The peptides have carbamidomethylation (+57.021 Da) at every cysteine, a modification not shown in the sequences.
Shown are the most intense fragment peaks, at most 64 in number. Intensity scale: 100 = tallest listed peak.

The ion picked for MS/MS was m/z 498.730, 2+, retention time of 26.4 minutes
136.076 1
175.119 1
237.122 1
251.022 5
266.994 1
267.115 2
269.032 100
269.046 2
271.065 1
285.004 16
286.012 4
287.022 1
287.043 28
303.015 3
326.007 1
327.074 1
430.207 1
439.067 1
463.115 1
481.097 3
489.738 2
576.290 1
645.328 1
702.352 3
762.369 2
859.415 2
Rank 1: M(ox)FGGPGTASR - 70%
Labelled peaks:
175.119: y1 +R
645.328: y7
702.352: y8 +G
267.115: a2

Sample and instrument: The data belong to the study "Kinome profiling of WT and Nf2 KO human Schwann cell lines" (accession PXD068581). Sample: Homo sapiens. Recorded for this sample: strain: hTERT ipn02.3 2lambda Schwann cell line; material: cultured Schwann cells; genotype: NF2 knockout; clone: NF2 knockout clone 3; medium: DMEM with 10% fetal bovine serum; extract: multiplexed kinase inhibitor bead (MIB) enrichment. Proteolytic enzyme: trypsin. Fragmentation by HCD; spectra measured on Q Exactive HF.